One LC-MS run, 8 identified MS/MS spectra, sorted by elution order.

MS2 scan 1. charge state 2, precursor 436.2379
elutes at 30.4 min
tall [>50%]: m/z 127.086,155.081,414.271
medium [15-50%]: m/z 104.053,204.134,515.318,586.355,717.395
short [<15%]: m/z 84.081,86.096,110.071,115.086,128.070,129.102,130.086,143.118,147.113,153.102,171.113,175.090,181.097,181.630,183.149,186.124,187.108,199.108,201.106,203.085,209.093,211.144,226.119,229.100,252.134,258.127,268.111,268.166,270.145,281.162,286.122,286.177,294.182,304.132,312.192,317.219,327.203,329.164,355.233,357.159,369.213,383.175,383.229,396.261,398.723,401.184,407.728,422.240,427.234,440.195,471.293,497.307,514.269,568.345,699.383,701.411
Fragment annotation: [(147.113, "y(1)"), (204.134, "y(2)"), (317.219, "y(3)"), (414.271, "y(4)"), (515.318, "y(5)"), (586.355, "y(6)"), (717.395, "y(7)"), (407.728, "y(8)^2"), (155.081, "b(2)"), (286.122, "b(3)"), (357.159, "b(4)"), (129.102, "y(1)-18"), (130.086, "y(1)-17"), (186.124, "y(2)-18"), (187.108, "y(2)-17"), (396.261, "y(4)-18"), (497.307, "y(5)-18"), (568.345, "y(6)-18"), (699.383, "y(7)-18"), (398.723, "y(8)-18^2"), (268.111, "b(3)-18"), (440.195, "b(5)-18"), (127.086, "a(2)"), (258.127, "a(3)"), (329.164, "a(4)"), (427.234, "parent-18^2"), (143.118, "IG-28 internal"), (171.113, "IG internal"), (175.090, "MA-28 internal"), (181.097, "TP-18 internal"), (183.149, "PI-28 internal"), (199.108, "TP internal"), (201.106, "PM-28 internal"), (203.085, "MA internal"), (211.144, "PI internal"), (229.100, "PM internal"), (252.134, "ATP-18 internal"), (268.166, "PIG internal"), (270.145, "ATP internal"), (294.182, "TPI-18 internal"), (304.132, "MAT internal"), (312.192, "TPI internal"), (369.213, "TPIG internal"), (383.229, "ATPI internal"), (401.184, "PMAT internal"), (84.081, "K-17 immonium"), (86.096, "L/I immonium"), (104.053, "M immonium")]
Best hit: GPMATPIGK
Posterior probability: 99%
Other possibilities: none close

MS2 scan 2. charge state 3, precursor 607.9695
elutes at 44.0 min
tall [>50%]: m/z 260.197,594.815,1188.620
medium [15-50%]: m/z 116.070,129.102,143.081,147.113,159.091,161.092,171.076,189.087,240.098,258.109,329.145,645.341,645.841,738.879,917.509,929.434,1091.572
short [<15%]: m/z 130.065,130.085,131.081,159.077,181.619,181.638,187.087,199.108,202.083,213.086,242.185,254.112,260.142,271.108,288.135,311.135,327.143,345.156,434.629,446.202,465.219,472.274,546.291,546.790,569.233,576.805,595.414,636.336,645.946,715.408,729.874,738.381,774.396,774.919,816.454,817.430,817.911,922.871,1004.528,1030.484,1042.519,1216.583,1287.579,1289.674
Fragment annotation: [(147.113, "y(1)"), (260.197, "y(2)"), (472.274, "y(4)"), (715.408, "y(6)"), (816.454, "y(7)"), (917.509, "y(8)"), (1004.528, "y(9)"), (1091.572, "y(10)"), (546.291, "y(10)^2"), (1188.620, "y(11)"), (594.815, "y(11)^2"), (1289.674, "y(12)"), (645.341, "y(12)^2"), (738.381, "y(13)^2"), (189.087, "b(2)"), (129.102, "y(1)-18"), (130.085, "y(1)-17"), (242.185, "y(2)-18"), (636.336, "y(12)-18^2"), (729.874, "y(13)-17^2"), (171.076, "b(2)-18"), (258.109, "b(3)-18"), (329.145, "b(4)-18"), (161.092, "a(2)"), (131.081, "SA-28 internal"), (159.077, "SA internal"), (199.108, "TP internal"), (213.086, "PD internal"), (288.135, "WT internal"), (327.143, "SAW-18 internal"), (345.156, "SAW internal"), (446.202, "TSAW internal"), (159.091, "W immonium"), (546.790, "y(10)^2 13C"), (645.841, "y(12)^2 13C"), (738.879, "y(13)^2 13C")]
Best hit: STSAWTPSSTTSRPDIK
Posterior probability: 99%
Other possibilities: none close

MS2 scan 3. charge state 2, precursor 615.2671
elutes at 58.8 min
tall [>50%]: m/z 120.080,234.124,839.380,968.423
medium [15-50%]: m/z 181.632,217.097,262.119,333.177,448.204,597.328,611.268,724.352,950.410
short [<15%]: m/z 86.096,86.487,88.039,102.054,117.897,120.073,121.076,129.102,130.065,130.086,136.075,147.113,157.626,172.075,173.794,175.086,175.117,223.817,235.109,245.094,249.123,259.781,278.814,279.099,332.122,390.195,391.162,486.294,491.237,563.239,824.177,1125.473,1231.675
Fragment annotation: [(147.113, "y(1)"), (333.177, "y(3)"), (448.204, "y(4)"), (611.268, "y(5)"), (724.352, "y(6)"), (839.380, "y(7)"), (968.423, "y(8)"), (262.119, "b(2)"), (391.162, "b(3)"), (129.102, "y(1)-18"), (130.086, "y(1)-17"), (950.410, "y(8)-18"), (245.094, "b(2)-17"), (234.124, "a(2)"), (279.099, "YD internal"), (86.096, "L/I immonium"), (88.039, "D immonium"), (102.054, "E immonium"), (120.080, "F immonium"), (136.075, "Y immonium")]
Best hit: NFEDIYDADK
Posterior probability: 99%
Other possibilities: none close

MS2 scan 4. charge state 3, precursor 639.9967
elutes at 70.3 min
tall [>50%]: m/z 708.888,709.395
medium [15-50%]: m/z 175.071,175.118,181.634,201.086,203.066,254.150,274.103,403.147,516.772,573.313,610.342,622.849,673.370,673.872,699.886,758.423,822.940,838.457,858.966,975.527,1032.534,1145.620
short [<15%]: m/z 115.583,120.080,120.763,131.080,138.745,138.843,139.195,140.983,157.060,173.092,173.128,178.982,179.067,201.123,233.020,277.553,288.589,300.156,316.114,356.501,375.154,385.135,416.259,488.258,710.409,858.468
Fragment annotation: [(175.118, "y(1)"), (416.259, "y(4)"), (610.342, "y(6)"), (838.457, "y(8)"), (975.527, "y(9)"), (488.258, "y(9)^2"), (1032.534, "y(10)"), (516.772, "y(10)^2"), (1145.620, "y(11)"), (573.313, "y(11)^2"), (622.849, "y(12)^2"), (673.370, "y(13)^2"), (708.888, "y(14)^2"), (758.423, "y(15)^2"), (822.940, "y(16)^2"), (858.468, "y(17)^2"), (203.066, "b(2)"), (274.103, "b(3)"), (403.147, "b(4)"), (699.886, "y(14)-18^2"), (385.135, "b(4)-18"), (175.071, "a(2)"), (375.154, "a(4)"), (173.092, "AT internal"), (173.128, "TV-28 internal"), (201.086, "AE internal"), (201.123, "TV internal"), (300.156, "AEV internal"), (316.114, "DAE internal"), (673.872, "y(13)^2 13C"), (709.395, "y(14)^2 13C"), (858.966, "y(17)^2 13C")]
Best hit: SDAEVATVIGHEVGHAVAR
Posterior probability: 99%
Other possibilities: none close

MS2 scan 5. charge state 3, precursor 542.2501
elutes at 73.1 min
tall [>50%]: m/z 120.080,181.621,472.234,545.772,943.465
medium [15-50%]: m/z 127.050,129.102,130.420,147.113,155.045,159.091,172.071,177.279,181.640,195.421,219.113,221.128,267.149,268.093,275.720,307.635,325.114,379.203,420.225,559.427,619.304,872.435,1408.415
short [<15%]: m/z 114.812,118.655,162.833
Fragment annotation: [(147.113, "y(1)"), (420.225, "y(3)"), (379.203, "y(6)^2"), (872.435, "y(7)"), (943.465, "y(8)"), (472.234, "y(8)^2"), (545.772, "y(9)^2"), (619.304, "y(10)^2"), (172.071, "b(2)"), (129.102, "y(1)-18"), (155.045, "b(2)-17"), (219.113, "FA internal"), (120.080, "F immonium"), (159.091, "W immonium")]
Best hit: GNDTFFADHTVSWK
Posterior probability: 99%
Other possibilities: none close

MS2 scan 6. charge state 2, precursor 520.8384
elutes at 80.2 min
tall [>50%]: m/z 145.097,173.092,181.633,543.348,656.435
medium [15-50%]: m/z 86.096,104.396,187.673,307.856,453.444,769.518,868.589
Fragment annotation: [(543.348, "y(5)"), (656.435, "y(6)"), (769.518, "y(7)"), (868.589, "y(8)"), (173.092, "b(2)"), (145.097, "a(2)"), (86.096, "L/I immonium")]
Best hit: TAVLLPVISK
Posterior probability: 90%
Other possibilities: none close

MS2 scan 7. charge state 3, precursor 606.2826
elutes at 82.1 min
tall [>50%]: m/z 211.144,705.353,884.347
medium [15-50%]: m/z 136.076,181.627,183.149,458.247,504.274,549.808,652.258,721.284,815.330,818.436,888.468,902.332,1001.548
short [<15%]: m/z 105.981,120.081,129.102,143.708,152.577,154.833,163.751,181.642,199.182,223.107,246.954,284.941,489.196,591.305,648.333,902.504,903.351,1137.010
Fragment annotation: [(504.274, "y(6)"), (591.305, "y(7)"), (648.333, "y(8)"), (705.353, "y(9)"), (818.436, "y(10)"), (458.247, "y(11)^2"), (652.258, "b(5)"), (815.330, "b(6)"), (129.102, "y(1)-18"), (884.347, "b(7)-18"), (183.149, "PL-28 internal"), (211.144, "PL internal"), (489.196, "PDFE internal"), (120.081, "F immonium"), (136.076, "Y immonium")]
Best hit: YPDFEYSPLGGSGAGTAK
Posterior probability: 90%
Other possibilities: none close

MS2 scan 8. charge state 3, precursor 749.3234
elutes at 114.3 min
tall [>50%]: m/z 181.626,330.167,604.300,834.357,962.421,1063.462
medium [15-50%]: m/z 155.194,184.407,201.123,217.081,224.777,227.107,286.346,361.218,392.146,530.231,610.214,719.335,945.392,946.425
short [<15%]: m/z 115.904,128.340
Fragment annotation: [(361.218, "y(3)"), (604.300, "y(5)"), (719.335, "y(6)"), (834.357, "y(7)"), (962.421, "y(8)"), (1063.462, "y(9)"), (217.081, "b(2)"), (330.167, "b(3)"), (945.392, "y(8)-17"), (530.231, "b(5)-18"), (392.146, "FED internal")]
Best hit: TDIMSMFEDLTQDDQDSVR
Posterior probability: 90%
Other possibilities: none close

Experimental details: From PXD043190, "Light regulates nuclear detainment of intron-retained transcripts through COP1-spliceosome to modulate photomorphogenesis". Organism: Arabidopsis thaliana. Immunoprecipitation of tagged DCS proteins, on-bead Lys-C/trypsin digestion, StageTip cleanup; Easy-nLC 1200 with a 35 cm C18 column, 75 min gradient; Orbitrap Eclipse DDA with HCD fragmentation and ion-trap MS2. The sample: genotype: DCS2 overexpression (YFP tag); treatment: immunoprecipitation bait DCS2 (YFP tag). Proteins were cut into peptides with trypsin. Fragment ions were generated by HCD.